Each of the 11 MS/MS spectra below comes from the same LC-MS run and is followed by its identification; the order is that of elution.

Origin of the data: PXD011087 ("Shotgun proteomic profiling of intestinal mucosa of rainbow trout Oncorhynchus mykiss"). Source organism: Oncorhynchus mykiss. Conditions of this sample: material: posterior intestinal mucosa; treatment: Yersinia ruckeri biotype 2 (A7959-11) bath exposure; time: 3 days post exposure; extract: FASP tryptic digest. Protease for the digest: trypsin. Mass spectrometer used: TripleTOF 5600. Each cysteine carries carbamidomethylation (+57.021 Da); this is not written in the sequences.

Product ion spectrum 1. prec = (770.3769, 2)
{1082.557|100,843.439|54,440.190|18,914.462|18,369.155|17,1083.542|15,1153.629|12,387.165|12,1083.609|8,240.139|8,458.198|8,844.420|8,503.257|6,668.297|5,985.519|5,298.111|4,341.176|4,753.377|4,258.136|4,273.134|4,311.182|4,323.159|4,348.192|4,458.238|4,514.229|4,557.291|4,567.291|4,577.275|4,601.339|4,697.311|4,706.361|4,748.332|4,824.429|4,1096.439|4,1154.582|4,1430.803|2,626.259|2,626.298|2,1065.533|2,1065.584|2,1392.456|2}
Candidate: SGGGGAAPAAPATAPSSGR
Chance of being right: 90%
Assignments: 298.111 -> b5-H2O; 369.155 -> b6-H2O; 387.165 -> b6; 440.190 -> b7-H2O; 458.198 -> b7; 503.257 -> y5; 626.298 -> b9; 843.439 -> y9; 914.462 -> y10; 985.519 -> y11; 1065.533 -> y12-NH3; 1082.557 -> y12

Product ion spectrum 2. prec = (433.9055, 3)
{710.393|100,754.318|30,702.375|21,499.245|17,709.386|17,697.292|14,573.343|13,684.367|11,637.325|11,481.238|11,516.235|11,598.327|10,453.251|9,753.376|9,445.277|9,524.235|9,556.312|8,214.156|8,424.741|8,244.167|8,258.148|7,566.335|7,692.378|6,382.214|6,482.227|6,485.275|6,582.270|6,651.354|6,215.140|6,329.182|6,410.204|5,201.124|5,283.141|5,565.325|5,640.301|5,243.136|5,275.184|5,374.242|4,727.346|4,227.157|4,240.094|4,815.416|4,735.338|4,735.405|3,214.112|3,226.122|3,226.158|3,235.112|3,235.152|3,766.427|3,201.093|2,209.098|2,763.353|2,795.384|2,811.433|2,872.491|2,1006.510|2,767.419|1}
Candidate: QIGEAVEQAVQK
Chance of being right: 90%
Assignments: 214.156 -> a2; 258.148 -> y2-NH3; 374.242 -> y3; 410.204 -> b4-H2O; 445.277 -> y4; 481.238 -> b5-H2O; 482.227 -> b5-NH3; 499.245 -> b5; 556.312 -> y5-NH3; 573.343 -> y5; 598.327 -> b6; 684.367 -> y6-H2O; 702.375 -> y6; 872.491 -> y8

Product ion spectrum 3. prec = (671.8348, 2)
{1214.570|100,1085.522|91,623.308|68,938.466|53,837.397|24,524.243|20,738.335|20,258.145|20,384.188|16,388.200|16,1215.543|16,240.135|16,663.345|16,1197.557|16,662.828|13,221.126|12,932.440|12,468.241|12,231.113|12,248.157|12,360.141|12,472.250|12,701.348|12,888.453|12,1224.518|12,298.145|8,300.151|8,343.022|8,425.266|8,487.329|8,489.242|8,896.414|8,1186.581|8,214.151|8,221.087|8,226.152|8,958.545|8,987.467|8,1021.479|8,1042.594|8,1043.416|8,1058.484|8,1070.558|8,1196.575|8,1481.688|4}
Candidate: KEFTVDVGYER
Chance of being right: 99%
Assignments: 240.135 -> b2-H2O; 258.145 -> b2; 489.242 -> b4-NH3; 524.243 -> y4; 623.308 -> y5; 662.828 -> precursor-H2O^2; 738.335 -> y6; 837.397 -> y7; 938.466 -> y8; 1021.479 -> b9-H2O; 1085.522 -> y9; 1196.575 -> y10-H2O; 1197.557 -> y10-NH3; 1214.570 -> y10

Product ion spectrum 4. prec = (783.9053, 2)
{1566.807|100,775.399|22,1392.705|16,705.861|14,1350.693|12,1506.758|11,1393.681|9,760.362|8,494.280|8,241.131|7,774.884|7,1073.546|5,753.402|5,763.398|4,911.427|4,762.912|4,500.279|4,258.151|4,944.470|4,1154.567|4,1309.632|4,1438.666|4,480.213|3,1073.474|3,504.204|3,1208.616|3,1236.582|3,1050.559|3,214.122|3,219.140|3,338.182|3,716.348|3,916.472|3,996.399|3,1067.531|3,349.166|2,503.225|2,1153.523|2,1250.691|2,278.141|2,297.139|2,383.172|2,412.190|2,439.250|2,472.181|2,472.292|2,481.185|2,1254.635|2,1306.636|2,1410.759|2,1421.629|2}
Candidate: TRLEMEIAEYRR
Chance of being right: 99%
Assignments: 241.131 -> b2-NH3; 258.151 -> b2; 494.280 -> y3; 500.279 -> b4; 760.362 -> b6; 774.884 -> precursor-H2O^2; 775.399 -> precursor-NH3^2; 944.470 -> b8; 1067.531 -> y8; 1073.546 -> b9; 1236.582 -> b10; 1309.632 -> y10; 1392.705 -> b11

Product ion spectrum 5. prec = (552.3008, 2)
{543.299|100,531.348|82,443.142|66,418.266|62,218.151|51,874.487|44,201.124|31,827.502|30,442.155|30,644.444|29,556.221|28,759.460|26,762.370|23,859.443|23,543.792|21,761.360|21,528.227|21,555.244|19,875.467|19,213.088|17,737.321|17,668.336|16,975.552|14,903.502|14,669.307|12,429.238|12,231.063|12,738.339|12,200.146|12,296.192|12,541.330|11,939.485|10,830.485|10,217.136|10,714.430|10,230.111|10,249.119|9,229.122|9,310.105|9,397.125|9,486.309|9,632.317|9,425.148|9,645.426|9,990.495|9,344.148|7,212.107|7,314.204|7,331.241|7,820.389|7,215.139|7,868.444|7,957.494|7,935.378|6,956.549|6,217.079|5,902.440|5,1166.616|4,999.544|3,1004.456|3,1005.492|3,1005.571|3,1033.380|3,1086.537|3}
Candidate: QTDDIISIAK
Chance of being right: 99%
Assignments: 201.124 -> y2-NH3; 212.107 -> b2-H2O; 213.088 -> b2-NH3; 218.151 -> y2; 230.111 -> b2; 231.063 -> internal-DD; 314.204 -> y3-NH3; 344.148 -> internal-DDI; 418.266 -> y4; 429.238 -> y8-NH3^2; 442.155 -> b4-H2O; 443.142 -> b4-NH3; 531.348 -> y5; 543.299 -> precursor-H2O^2; 543.792 -> precursor-NH3^2; 555.244 -> b5-H2O; 556.221 -> b5-NH3; 644.444 -> y6; 668.336 -> b6-H2O; 669.307 -> b6-NH3; 759.460 -> y7; 868.444 -> b8-H2O; 874.487 -> y8; 939.485 -> b9-H2O; 957.494 -> b9; 975.552 -> y9

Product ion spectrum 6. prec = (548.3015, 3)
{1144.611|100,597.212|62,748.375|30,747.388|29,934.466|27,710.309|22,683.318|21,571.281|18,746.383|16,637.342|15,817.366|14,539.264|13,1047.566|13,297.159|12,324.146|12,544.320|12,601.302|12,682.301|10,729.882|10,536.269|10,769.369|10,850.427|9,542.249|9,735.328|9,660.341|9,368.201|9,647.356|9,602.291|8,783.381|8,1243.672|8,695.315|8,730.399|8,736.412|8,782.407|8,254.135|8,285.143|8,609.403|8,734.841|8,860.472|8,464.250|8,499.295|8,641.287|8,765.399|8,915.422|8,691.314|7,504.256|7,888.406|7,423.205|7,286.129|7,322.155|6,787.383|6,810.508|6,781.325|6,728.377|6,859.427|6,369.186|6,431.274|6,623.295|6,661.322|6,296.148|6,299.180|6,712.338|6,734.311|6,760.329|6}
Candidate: IANTVPLSVFHSTTR
Chance of being right: 99%
Assignments: 464.250 -> y4; 499.295 -> b5; 601.302 -> y5; 729.882 -> y13^2; 748.375 -> y6; 765.399 -> y14^2; 934.466 -> y8; 1047.566 -> y9; 1144.611 -> y10; 1243.672 -> y11

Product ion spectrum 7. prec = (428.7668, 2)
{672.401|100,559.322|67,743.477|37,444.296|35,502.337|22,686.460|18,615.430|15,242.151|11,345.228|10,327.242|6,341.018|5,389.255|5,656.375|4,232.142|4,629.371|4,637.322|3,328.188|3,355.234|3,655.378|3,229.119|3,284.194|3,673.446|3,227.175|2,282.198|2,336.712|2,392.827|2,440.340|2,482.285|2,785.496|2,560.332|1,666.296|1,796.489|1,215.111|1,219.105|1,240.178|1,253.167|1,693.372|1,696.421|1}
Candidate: ALIDVLGR
Chance of being right: 99%
Assignments: 215.111 -> y2-NH3; 227.175 -> internal-LI; 229.119 -> internal-ID; 232.142 -> y2; 328.188 -> y6-NH3^2; 336.712 -> y6^2; 345.228 -> y3; 444.296 -> y4; 559.322 -> y5; 655.378 -> y6-NH3; 672.401 -> y6; 785.496 -> y7

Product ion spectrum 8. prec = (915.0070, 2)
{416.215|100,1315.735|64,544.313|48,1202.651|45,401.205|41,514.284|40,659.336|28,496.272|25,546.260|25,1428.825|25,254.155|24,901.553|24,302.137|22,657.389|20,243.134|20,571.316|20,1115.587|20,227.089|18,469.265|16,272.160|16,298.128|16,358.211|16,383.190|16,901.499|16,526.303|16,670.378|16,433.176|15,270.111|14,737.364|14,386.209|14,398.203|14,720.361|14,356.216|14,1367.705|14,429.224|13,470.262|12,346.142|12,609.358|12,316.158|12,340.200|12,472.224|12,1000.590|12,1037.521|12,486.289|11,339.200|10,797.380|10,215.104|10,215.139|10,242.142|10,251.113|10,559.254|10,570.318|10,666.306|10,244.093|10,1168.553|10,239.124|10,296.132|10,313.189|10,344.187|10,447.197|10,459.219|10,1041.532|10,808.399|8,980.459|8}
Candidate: GTIEILSDVMLIKPGDK
Chance of being right: 99%
Assignments: 215.104 -> internal-DV; 215.139 -> internal-TI; 243.134 -> internal-IE; 254.155 -> b3-H2O; 270.111 -> internal-PGD; 272.160 -> b3; 302.137 -> y3-NH3; 346.142 -> internal-DVM; 383.190 -> b4-H2O; 398.203 -> y4-H2O; 401.205 -> b4; 416.215 -> y4; 433.176 -> internal-SDVM; 496.272 -> b5-H2O; 514.284 -> b5; 526.303 -> y5-H2O; 544.313 -> y5; 609.358 -> b6-H2O; 657.389 -> y6; 1000.590 -> y9; 1041.532 -> b10-H2O; 1202.651 -> y11; 1315.735 -> y12; 1428.825 -> y13

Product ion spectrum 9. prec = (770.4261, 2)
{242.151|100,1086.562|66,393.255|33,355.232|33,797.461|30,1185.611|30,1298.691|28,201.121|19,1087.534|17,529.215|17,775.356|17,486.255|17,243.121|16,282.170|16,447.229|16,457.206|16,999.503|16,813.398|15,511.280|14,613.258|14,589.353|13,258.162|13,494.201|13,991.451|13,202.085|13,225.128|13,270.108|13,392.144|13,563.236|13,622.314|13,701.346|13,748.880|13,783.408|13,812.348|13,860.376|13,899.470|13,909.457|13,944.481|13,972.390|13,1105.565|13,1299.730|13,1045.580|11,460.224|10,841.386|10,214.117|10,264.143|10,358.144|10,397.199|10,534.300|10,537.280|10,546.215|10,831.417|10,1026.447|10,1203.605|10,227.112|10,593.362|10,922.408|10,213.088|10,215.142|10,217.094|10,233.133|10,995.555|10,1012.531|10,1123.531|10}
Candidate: LQLVSSDGFSIFVK
Chance of being right: 99%
Assignments: 242.151 -> b2; 355.232 -> b3; 393.255 -> y3; 593.362 -> y5; 797.461 -> y7; 999.503 -> y9; 1086.562 -> y10; 1185.611 -> y11; 1298.691 -> y12

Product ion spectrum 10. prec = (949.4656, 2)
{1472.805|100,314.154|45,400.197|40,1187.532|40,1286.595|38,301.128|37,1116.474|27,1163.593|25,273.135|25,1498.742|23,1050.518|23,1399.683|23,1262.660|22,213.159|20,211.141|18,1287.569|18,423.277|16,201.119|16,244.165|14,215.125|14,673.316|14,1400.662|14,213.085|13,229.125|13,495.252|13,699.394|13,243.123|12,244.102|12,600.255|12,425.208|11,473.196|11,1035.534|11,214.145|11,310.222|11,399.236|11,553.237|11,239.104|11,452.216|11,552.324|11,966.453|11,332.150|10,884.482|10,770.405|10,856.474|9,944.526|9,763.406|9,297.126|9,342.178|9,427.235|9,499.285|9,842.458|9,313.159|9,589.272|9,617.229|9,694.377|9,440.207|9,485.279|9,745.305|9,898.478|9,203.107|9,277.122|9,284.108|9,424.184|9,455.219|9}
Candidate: NWVVIVAGSNGWYNYR
Chance of being right: 90%
Assignments: 273.135 -> a2; 284.108 -> b2-NH3; 301.128 -> b2; 400.197 -> b3; 1116.474 -> y9; 1187.532 -> y10; 1286.595 -> y11; 1399.683 -> y12; 1498.742 -> y13

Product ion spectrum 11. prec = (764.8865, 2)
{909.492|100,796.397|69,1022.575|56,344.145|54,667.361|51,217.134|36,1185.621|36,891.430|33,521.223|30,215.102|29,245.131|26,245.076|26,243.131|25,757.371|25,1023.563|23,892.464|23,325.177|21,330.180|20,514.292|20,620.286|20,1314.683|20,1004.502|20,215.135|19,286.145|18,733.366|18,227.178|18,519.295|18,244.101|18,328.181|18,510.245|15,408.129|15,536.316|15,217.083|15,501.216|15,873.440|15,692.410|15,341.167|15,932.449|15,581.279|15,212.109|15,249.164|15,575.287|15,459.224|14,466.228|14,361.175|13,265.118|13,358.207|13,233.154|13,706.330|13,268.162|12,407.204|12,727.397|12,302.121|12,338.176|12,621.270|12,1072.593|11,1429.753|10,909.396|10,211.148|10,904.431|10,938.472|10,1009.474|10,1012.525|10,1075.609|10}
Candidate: VDEYLLEMVVYR
Chance of being right: 99%
Assignments: 215.102 -> b2; 344.145 -> b3; 459.224 -> internal-EMVV; 519.295 -> y4-NH3; 521.223 -> internal-DEYL; 536.316 -> y4; 620.286 -> b5; 667.361 -> y5; 733.366 -> b6; 796.397 -> y6; 892.464 -> y7-NH3; 909.492 -> y7; 1022.575 -> y8; 1185.621 -> y9; 1314.683 -> y10